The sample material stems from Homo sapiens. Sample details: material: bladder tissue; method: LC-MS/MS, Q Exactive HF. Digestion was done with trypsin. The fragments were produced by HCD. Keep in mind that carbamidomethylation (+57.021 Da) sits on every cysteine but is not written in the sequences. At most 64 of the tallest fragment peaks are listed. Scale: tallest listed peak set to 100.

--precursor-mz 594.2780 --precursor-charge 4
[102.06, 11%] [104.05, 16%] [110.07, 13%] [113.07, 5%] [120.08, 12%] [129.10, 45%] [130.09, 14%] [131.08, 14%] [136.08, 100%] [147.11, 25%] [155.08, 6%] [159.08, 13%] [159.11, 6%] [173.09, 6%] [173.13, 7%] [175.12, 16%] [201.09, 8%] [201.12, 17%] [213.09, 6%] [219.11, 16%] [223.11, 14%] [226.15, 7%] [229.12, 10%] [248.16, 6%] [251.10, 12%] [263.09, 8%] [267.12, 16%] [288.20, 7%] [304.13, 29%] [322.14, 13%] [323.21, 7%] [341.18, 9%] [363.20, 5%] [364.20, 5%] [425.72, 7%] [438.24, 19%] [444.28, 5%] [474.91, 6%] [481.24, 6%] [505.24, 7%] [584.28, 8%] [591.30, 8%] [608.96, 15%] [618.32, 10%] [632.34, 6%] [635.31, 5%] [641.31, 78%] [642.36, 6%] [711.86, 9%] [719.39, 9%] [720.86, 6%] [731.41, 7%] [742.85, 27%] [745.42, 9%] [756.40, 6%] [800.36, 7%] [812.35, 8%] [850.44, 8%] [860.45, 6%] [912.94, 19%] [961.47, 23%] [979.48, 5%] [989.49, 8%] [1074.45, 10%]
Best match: ASYMPPKDPGYSTEMKEESVK [99%]
Modifications: none
Calculated monoisotopic mass: 2373.0868 Da
Mass error: -1.7 ppm
Intensity explained: 68%
Bonds covered: 12 of 20
Protein: Mitochondrial enolase superfamily member 1 (ENOSF1, Q7L5Y1)
Location: 404-424
Observed mass: 2373.083 Da
Order not fixed by the main ion series: A1-S2, P6-K7, P9-Y11, S12-T13, E17-V20
Peak identities: 102.06 -> imm. E; 104.05 -> imm. M; 129.10 -> y1-H2O; 130.09 -> y1-NH3; 131.08 -> a2; 136.08 -> imm. Y; 147.11 -> y1; 155.08 -> internal-PG; 159.08 -> b2; 213.09 -> internal-DP; 223.11 -> internal-SY-CO; 226.15 -> internal-PK; 251.10 -> internal-SY; 304.13 -> b3-H2O; 322.14 -> b3; 323.21 -> internal-PPK; 341.18 -> internal-PKD; 425.72 -> y7^2+; 438.24 -> internal-PPKD; 481.24 -> y8-H2O^2+; 584.28 -> y10^2+; 591.30 -> y5; 608.96 -> y16^3+; 641.31 -> y17^3+; 719.39 -> y6; 742.85 -> y13^2+; 800.36 -> y14^2+; 850.44 -> y7; 912.94 -> y16^2+; 961.47 -> y17^2+; 979.48 -> y8